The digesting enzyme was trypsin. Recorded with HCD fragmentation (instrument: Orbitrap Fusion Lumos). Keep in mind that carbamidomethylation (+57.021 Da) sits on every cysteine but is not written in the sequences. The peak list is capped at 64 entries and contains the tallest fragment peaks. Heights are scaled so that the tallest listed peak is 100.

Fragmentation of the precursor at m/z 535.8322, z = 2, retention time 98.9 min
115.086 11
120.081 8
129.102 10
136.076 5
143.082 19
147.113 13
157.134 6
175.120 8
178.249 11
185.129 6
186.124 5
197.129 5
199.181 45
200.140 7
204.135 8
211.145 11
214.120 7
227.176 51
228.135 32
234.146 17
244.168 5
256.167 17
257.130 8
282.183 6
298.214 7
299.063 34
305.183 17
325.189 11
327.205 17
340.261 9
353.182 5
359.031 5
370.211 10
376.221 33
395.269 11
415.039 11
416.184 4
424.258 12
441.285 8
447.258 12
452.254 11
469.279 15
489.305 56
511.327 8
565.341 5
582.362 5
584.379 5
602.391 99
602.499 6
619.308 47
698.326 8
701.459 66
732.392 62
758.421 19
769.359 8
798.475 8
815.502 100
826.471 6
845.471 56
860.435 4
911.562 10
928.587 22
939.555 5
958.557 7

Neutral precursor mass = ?
With 1.00728 as the proton mass, (m/z − 1.00728) × 2 = 1069.650 Da.

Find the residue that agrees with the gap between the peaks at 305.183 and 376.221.
The residue matching the gap of 71.038 is alanine (A), residue mass 71.037.

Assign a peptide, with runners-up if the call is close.
AALNVILAASK, 0.99

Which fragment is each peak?
147.11 y_1 +K; 234.15 y_2 +S; 305.18 y_3 +A; 376.22 y_4 +A; 489.31 y_5 +L; 602.39 y_6 +I; 701.46 y_7 +V; 815.50 y_8 +N; 928.59 y_9 +L; 143.08 b_2 +AA; 256.17 b_3 +L; 370.21 b_4 +N; 469.28 b_5 +V; 582.36 b_6 +I; 129.10 y_1-H2O; 584.38 y_6-H2O; 798.48 y_8-NH3; 911.56 y_9-NH3; 353.18 b_4-NH3; 452.25 b_5-NH3; 565.34 b_6-NH3; 115.09 a_2; 441.29 a_5; 157.13 internal AL-CO; 185.13 internal AL; 186.12 internal NV-CO; 199.18 internal IL-CO; 200.14 internal LN-CO; 214.12 internal NV; 227.18 internal IL; 228.14 internal LN; 298.21 internal ILA; 327.21 internal LNV

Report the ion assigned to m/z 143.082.
You are looking at b_2 at m/z 143.082, which corresponds to the first 2 residues (AA), charge 1+.

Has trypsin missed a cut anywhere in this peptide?
None were missed.